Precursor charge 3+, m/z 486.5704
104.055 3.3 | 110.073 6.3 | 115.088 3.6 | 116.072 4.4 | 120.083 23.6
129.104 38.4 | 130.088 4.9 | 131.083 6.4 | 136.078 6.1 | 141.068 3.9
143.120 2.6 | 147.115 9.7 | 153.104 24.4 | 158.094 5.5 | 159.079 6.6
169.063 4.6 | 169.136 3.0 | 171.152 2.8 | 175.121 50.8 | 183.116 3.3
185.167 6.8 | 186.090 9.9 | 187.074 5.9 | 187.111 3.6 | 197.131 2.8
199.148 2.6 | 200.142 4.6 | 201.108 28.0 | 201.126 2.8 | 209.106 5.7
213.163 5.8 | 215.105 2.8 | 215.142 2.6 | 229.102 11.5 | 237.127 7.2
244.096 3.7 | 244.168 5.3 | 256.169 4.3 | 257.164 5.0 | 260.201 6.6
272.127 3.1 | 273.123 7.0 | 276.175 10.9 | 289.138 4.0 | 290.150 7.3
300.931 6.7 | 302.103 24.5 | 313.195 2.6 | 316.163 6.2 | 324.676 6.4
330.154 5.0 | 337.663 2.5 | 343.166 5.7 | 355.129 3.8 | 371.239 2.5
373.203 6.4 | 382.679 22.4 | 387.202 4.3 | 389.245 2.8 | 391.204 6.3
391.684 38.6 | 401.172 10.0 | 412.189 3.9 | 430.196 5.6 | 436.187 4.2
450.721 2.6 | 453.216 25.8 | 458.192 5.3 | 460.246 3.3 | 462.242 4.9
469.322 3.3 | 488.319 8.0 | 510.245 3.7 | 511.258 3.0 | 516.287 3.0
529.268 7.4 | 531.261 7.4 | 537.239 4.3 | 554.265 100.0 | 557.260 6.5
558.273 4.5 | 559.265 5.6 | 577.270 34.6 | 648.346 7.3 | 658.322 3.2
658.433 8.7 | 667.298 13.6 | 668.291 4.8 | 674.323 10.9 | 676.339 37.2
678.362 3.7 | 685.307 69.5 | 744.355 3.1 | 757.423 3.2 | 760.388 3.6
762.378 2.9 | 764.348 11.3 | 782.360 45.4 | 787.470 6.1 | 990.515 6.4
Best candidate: FKDADVPMTYDR [secure]
Mods: none
Monoisotopic mass: 1456.6657 Da
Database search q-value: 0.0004
Precursor neutral mass: 1456.689 Da
Residues whose order the peaks leave open: F1-K2
Identified fragments: {"175.12": "y1", "290.15": "y2", "453.22": "y3", "554.27": "y4", "685.31": "y5", "782.36": "y6", "391.68": "y6²⁺", "276.18": "b2", "391.20": "b3", "462.24": "b4", "577.27": "b5", "289.14": "b5²⁺", "676.34": "b6", "387.20": "b7²⁺", "158.09": "y1-NH3", "273.12": "y2-NH3", "436.19": "y3-NH3", "537.24": "y4-NH3", "667.30": "y5-H2O", "764.35": "y6-H2O", "382.68": "y6-H2O²⁺", "559.27": "b5-H2O", "648.35": "a6", "159.08": "int DA-CO", "169.14": "int VP-CO", "187.07": "int DA", "187.11": "int DV-CO", "197.13": "int VP", "201.11": "int PM-CO", "215.11": "int DV", "229.10": "int PM", "302.10": "int DAD", "330.15": "int PMT", "401.17": "int DADV", "430.20": "int KDAD", "104.06": "imm. M", "120.08": "imm. F", "136.08": "imm. Y"}

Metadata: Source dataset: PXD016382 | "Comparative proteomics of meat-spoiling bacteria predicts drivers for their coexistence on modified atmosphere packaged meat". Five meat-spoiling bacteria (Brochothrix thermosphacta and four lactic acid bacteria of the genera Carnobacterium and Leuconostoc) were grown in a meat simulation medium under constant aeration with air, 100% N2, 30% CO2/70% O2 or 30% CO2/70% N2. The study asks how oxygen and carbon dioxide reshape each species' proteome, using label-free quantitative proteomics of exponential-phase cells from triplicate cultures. Sample details: material: bacterial cells; medium: meat simulation medium; time: exponential growth phase. The digesting enzyme was trypsin. Acquired on Q Exactive HF-X with HCD.